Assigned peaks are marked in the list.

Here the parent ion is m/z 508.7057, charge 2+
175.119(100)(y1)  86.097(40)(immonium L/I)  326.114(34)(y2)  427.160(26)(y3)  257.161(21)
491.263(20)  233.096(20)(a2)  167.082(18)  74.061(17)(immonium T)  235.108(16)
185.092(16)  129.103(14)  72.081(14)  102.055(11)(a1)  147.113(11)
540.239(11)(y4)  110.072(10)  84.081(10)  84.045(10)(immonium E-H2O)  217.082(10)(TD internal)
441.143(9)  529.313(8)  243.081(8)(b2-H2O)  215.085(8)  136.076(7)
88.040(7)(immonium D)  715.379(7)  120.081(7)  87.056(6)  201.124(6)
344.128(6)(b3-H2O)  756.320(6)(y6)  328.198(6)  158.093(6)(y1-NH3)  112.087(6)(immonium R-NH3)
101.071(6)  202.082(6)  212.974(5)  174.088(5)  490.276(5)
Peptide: EMTDLTC[Trioxidation]R
Estimated confidence: high
Alternatives: none in contention
Elemental formula: C37H65N11O18S2
Calculated monoisotopic mass: 1015.3950 Da
Share of listed intensity explained: 57%
Bonds covered: 5 of 7
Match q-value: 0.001

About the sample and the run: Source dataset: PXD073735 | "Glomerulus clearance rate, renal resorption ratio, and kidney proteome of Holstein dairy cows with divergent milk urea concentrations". This sample is of Bos taurus origin. The sample: strain: German Holstein; material: kidney cortex and medulla; medium: total mixed ration, 15% crude protein. The proteins underwent trypsin digestion. Measurements were performed with Q Exactive HF as the instrument.